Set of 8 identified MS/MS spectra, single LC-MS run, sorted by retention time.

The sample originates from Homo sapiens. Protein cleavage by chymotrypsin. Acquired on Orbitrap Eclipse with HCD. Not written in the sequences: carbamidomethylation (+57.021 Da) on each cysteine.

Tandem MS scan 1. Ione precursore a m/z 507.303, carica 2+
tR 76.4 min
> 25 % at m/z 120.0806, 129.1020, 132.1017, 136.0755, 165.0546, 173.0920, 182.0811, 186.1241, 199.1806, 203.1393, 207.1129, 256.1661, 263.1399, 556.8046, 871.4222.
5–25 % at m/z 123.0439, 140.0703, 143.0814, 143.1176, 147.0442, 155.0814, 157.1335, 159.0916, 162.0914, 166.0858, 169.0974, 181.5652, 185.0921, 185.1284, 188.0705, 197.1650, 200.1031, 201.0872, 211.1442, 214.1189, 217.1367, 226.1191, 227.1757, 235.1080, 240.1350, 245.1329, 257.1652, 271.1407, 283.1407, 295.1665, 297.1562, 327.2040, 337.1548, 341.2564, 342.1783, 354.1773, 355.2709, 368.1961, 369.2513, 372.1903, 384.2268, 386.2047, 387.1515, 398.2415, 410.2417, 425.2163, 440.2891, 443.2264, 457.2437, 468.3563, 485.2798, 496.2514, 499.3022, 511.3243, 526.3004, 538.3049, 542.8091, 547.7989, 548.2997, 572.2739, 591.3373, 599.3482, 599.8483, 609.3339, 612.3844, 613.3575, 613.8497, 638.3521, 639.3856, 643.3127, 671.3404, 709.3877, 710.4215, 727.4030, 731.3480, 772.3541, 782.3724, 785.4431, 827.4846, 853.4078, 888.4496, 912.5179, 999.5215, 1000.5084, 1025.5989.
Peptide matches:
- AALIAAQATAL, 0.90
Modifications: none | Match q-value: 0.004 | From protein: Ribonucleoprotein PTB-binding 1 (RAVER1, Q8IY67) | Organism: Homo sapiens | Stretches of unproven order: none
Assigned peaks:
132.1017 → y1 +L
203.1393 → y2 +A
143.0814 → b2 +AA
256.1661 → b3 +L
369.2513 → b4 +I
440.2891 → b5 +A
511.3243 → b6 +A
639.3856 → b7 +Q
710.4215 → b8 +A
185.1284 → y2-18
485.2798 → y5-18
341.2564 → a4

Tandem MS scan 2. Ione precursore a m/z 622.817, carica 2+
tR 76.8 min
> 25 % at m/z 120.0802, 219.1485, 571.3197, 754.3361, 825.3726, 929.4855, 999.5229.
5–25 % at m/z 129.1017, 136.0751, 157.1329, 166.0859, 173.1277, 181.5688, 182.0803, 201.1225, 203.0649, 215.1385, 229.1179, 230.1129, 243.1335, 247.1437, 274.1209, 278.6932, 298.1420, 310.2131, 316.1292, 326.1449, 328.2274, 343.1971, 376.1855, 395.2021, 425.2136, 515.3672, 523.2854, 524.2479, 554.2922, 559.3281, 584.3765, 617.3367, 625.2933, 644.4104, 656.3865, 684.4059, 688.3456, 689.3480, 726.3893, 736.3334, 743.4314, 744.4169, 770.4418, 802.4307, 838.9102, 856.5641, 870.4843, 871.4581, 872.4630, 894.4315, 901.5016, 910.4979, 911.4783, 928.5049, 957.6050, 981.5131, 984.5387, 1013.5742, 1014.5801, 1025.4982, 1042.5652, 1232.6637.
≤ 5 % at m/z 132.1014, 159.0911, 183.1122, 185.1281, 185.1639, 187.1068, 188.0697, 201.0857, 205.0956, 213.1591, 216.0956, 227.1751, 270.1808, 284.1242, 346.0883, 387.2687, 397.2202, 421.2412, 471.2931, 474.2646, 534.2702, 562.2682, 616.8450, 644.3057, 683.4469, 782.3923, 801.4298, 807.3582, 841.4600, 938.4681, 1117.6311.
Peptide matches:
- DSLGESPVRVW, 0.90
Modifications: none | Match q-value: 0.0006 | From protein: Unconventional myosin-IXa (MYO9A, B2RTY4) | Organism: Homo sapiens | Stretches of unproven order: D1-S2, V8-V10
Assigned peaks:
205.0956 → y1 +W
559.3281 → y4 +VRV
656.3865 → y5 +P
743.4314 → y6 +S
872.4630 → y7 +E
929.4855 → y8 +G
1042.5652 → y9 +L
203.0649 → b2 +DS
726.3893 → y6-17
911.4783 → y8-18
298.1420 → b3-18
159.0911 → imm(W)

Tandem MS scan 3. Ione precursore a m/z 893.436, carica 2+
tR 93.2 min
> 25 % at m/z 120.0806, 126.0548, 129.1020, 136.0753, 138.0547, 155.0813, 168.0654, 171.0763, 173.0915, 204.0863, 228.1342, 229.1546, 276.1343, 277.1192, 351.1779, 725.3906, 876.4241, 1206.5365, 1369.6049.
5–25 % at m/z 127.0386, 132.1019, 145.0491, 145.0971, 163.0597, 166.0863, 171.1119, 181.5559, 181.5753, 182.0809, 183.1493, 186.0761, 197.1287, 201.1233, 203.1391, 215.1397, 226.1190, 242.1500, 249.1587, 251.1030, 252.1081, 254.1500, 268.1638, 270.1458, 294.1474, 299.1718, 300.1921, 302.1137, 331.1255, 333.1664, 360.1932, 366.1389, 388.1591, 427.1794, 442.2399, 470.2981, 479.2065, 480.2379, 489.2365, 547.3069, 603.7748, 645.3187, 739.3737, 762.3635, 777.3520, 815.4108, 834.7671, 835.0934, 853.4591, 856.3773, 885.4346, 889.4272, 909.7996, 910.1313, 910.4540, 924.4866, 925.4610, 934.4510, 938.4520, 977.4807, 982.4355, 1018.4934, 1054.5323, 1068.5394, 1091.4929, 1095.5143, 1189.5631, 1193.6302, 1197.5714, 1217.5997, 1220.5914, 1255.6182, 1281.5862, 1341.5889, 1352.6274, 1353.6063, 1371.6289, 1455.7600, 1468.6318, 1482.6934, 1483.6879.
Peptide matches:
- HNVPVDDVTNDYLTAL, 0.99
Modifications: none | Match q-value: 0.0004 | From protein: Ankyrin-3 (ANK3, Q12955) | Organism: Homo sapiens | Stretches of unproven order: H1-N2, P4-V5, N10-D11
Assigned peaks:
132.1019 → y1 +L
203.1391 → y2 +A
910.4540 → y8
252.1081 → b2 +HN
351.1779 → b3 +V
547.3069 → b5 +PV
777.3520 → b7 +DD
876.4241 → b8 +V
977.4807 → b9 +T
489.2365 → b9^2
1206.5365 → b11 +ND
603.7748 → b11^2
1369.6049 → b12 +Y
1482.6934 → b13 +L
333.1664 → b3-18
480.2379 → b9-18^2
331.1255 → internal TND
427.1794 → internal PVDD
136.0753 → imm(Y)
1483.6879 → b13 isotope

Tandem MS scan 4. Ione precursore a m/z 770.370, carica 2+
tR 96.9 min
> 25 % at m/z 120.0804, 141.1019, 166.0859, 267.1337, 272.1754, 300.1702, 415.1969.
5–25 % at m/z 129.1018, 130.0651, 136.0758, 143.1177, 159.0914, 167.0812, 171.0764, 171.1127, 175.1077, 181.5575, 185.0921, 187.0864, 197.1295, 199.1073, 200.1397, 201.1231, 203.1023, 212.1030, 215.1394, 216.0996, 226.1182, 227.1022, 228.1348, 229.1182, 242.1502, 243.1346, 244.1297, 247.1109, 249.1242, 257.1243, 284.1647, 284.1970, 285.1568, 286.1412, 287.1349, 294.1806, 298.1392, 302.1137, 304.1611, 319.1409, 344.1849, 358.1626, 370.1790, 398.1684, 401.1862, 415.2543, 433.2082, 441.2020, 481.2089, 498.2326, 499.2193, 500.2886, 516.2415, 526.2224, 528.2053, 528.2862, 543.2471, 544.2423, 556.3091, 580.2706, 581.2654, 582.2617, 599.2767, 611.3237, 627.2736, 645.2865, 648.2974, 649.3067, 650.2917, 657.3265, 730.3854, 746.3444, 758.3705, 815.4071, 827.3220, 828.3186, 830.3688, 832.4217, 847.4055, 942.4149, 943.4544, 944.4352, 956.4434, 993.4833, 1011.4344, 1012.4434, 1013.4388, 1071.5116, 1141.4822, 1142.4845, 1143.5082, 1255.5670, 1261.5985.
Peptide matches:
- LWDIETGQQTTTF, 0.99
Modifications: none | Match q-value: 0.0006 | From protein: Guanine nucleotide-binding protein G(I)/G(S)/G(T) subunit beta-1 (GNB1, P62873) | Organism: Homo sapiens | Stretches of unproven order: L1-W2, G7-Q8
Assigned peaks:
166.0859 → y1 +F
267.1337 → y2 +T
300.1702 → b2 +LW
415.1969 → b3 +D
528.2862 → b4 +I
657.3265 → b5 +E
758.3705 → b6 +T
943.4544 → b8 +GQ
1071.5116 → b9 +Q
249.1242 → y2-18
272.1754 → a2
500.2886 → a4
287.1349 → internal TGQ
358.1626 → internal DIE
544.2423 → internal WDIE
120.0804 → imm(F)
159.0914 → imm(W)

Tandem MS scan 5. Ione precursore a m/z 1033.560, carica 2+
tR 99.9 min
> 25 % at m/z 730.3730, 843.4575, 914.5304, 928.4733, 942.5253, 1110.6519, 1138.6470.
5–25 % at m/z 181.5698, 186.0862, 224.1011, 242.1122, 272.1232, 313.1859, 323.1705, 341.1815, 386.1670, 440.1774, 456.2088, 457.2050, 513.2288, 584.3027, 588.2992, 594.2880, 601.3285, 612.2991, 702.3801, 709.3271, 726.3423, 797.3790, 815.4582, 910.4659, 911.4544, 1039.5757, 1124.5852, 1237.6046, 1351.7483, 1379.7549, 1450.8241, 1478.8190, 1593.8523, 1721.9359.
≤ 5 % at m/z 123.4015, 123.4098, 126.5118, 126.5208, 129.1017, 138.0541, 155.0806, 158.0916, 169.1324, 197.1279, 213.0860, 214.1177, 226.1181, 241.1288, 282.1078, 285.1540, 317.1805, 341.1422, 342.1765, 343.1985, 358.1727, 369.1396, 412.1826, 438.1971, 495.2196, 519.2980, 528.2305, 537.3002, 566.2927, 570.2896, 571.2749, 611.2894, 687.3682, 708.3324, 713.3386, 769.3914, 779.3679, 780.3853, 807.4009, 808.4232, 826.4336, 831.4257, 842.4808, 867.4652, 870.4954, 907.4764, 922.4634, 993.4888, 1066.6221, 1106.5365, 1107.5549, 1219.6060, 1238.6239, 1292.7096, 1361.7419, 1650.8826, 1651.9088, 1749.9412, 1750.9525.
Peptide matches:
- TRITEELVPVPGSVN[+0.9840]GVNAL, 0.99
Modifications: deamidation on N15 | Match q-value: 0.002 | From protein: Excitatory amino acid transporter 1 (SLC1A3, P43003) | Organism: Homo sapiens | Stretches of unproven order: T1-E5, N18-L20
Assigned peaks:
317.1805 → y3 +NAL
588.2992 → y6 +N[+0.9840]GV
687.3682 → y7 +V
831.4257 → y9 +GS
928.4733 → y10 +P
1124.5852 → y12 +PV
601.3285 → b5
730.3730 → b6 +E
843.4575 → b7 +L
942.5253 → b8 +V
1039.5757 → b9 +P
1138.6470 → b10 +V
1292.7096 → b12 +PG
1379.7549 → b13 +S
1478.8190 → b14 +V
1593.8523 → b15 +N[+0.9840]
1650.8826 → b16 +G
1749.9412 → b17 +V
571.2749 → y6-17
910.4659 → y10-18
911.4544 → y10-17
241.1288 → b2-17
584.3027 → b5-17
713.3386 → b6-17
826.4336 → b7-17
1361.7419 → b13-18
702.3801 → a6
815.4582 → a7
914.5304 → a8
1110.6519 → a10
1450.8241 → a14
1721.9359 → a17
155.0806 → internal PG
158.0916 → internal NA-28
169.1324 → internal VP-28
186.0862 → internal NA
197.1279 → internal VP
214.1177 → internal VN
224.1011 → internal PGS-18
242.1122 → internal PGS
272.1232 → internal VN[+0.9840]G
285.1540 → internal VNA
341.1815 → internal VPGS
342.1765 → internal GVNA
386.1670 → internal N[+0.9840]GVN
456.2088 → internal PGSVN[+0.9840]
513.2288 → internal PGSVN[+0.9840]G
537.3002 → internal PVPGSV
1750.9525 → b17 isotope

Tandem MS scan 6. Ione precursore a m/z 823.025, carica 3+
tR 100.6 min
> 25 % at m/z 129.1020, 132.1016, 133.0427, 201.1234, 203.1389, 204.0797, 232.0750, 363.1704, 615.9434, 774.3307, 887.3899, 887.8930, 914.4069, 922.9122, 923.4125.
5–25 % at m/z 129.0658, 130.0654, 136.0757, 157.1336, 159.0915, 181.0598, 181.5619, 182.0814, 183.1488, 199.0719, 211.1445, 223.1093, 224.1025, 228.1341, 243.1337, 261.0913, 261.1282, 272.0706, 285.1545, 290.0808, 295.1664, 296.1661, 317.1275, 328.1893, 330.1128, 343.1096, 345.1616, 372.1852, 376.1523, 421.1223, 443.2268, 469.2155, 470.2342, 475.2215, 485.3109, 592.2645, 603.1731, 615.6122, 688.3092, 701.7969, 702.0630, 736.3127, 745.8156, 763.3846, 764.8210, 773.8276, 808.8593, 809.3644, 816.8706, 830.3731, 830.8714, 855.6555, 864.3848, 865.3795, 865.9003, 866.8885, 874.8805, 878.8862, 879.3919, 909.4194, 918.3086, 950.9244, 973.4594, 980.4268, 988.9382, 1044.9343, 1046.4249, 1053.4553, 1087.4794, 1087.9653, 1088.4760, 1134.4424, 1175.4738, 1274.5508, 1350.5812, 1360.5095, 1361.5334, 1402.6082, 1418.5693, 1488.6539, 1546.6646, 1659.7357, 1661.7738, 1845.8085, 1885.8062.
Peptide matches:
- DIKKPDCDDWESGLNAMECAL, 0.99
Modifications: only the fixed ones | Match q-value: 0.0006 | From protein: Ferritin heavy chain (FTH1, P02794) | Organism: Homo sapiens | Stretches of unproven order: D1-K4, P5-D9, W10-E11, S12-G13, M17-E18
Assigned peaks:
132.1016 → y1 +L
203.1389 → y2 +A
363.1704 → y3 +C
485.3109 → b4
1087.4794 → b9
1402.6082 → b11 +WE
701.7969 → b11^2
1546.6646 → b13 +SG
773.8276 → b13^2
1659.7357 → b14 +L
830.3731 → b14^2
887.3899 → b15^2 +N
922.9122 → b16^2 +A
345.1616 → y3-18
736.3127 → b12-18^2
764.8210 → b13-18^2
878.8862 → b15-17^2
914.4069 → b16-17^2
201.1234 → a2
285.1545 → internal GLN
317.1275 → internal NAM
421.1223 → internal MEC
603.1731 → internal PDCDD
133.0427 → imm(C(cam))
159.0915 → imm(W)
830.8714 → b14^2 isotope
879.3919 → b15-17^2 isotope
887.8930 → b15^2 isotope

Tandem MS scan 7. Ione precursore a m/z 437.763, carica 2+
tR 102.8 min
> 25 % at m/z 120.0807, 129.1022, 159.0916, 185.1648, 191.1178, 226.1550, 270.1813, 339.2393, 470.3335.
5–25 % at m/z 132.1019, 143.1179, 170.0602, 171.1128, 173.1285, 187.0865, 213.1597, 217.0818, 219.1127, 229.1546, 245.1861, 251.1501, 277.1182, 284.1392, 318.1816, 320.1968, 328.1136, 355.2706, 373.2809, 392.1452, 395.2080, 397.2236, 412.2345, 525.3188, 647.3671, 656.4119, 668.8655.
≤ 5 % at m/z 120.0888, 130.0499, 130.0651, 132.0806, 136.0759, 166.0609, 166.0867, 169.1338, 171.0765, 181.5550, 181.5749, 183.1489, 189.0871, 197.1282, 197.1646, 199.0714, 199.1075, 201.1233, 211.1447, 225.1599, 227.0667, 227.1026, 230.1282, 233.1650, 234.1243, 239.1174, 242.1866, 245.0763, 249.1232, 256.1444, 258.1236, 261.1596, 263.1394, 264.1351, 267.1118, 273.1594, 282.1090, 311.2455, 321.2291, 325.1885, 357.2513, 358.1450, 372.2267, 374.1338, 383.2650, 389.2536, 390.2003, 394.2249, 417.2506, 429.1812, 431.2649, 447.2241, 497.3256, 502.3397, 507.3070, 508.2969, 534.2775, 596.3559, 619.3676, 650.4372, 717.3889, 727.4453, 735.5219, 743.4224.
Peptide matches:
- FAWPKIL, 0.99
Modifications: none | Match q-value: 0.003 | Stretches of unproven order: none
Assigned peaks:
132.1019 → y1 +L
245.1861 → y2 +I
373.2809 → y3 +K
470.3335 → y4 +P
656.4119 → y5 +W
727.4453 → y6 +A
219.1127 → b2 +FA
743.4224 → b6
355.2706 → y3-18
320.1968 → y5-17^2
191.1178 → a2
339.2393 → internal PKI
412.2345 → internal WPK
525.3188 → internal WPKI
120.0807 → imm(F)
159.0916 → imm(W)

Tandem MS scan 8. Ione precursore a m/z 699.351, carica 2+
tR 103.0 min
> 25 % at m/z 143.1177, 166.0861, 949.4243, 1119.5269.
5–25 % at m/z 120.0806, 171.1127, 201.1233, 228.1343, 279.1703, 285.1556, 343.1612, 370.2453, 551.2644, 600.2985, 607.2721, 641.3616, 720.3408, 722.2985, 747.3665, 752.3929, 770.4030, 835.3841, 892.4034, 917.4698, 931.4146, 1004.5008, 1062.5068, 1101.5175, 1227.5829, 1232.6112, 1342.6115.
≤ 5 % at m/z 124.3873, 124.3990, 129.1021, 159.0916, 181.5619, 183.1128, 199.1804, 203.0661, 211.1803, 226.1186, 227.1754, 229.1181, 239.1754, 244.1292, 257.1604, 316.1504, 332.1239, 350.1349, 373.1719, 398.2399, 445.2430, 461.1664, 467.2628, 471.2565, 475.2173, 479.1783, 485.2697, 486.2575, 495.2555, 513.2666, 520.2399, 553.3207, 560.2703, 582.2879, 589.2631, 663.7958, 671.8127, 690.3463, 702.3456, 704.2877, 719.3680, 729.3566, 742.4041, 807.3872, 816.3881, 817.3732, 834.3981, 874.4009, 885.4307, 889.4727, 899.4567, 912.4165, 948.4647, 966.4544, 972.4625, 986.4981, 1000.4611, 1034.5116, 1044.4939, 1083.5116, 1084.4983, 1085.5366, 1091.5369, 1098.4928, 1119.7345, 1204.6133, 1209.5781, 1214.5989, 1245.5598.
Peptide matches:
- GIGGLDKEFSDIF, 0.99
Modifications: none | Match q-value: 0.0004 | From protein: Vesicle-fusing ATPase (NSF, P46459) | Organism: Homo sapiens | Stretches of unproven order: G1-I2
Assigned peaks:
166.0861 → y1 +F
279.1703 → y2 +I
885.4307 → y7
1000.4611 → y8 +D
1227.5829 → y11 +GGL
171.1127 → b2 +GI
228.1343 → b3 +G
285.1556 → b4 +G
398.2399 → b5 +L
513.2666 → b6 +D
641.3616 → b7 +K
770.4030 → b8 +E
917.4698 → b9 +F
1004.5008 → b10 +S
1119.5269 → b11 +D
560.2703 → b11^2
1232.6112 → b12 +I
1209.5781 → y11-18
495.2555 → b6-18
752.3929 → b8-18
899.4567 → b9-18
986.4981 → b10-18
1101.5175 → b11-18
551.2644 → b11-18^2
1214.5989 → b12-18
143.1177 → a2
257.1604 → a4
370.2453 → a5
485.2697 → a6
742.4041 → a8
889.4727 → a9
1091.5369 → a11
1204.6133 → a12
690.3463 → precursor-18^2
201.1233 → internal LD-28
203.0661 → internal SD
229.1181 → internal LD
244.1292 → internal DK
316.1504 → internal SDI
332.1239 → internal FSD-18
343.1612 → internal GGLD
350.1349 → internal FSD
373.1719 → internal DKE
479.1783 → internal EFSD
486.2575 → internal LDKE
520.2399 → internal DKEF
120.0806 → imm(F)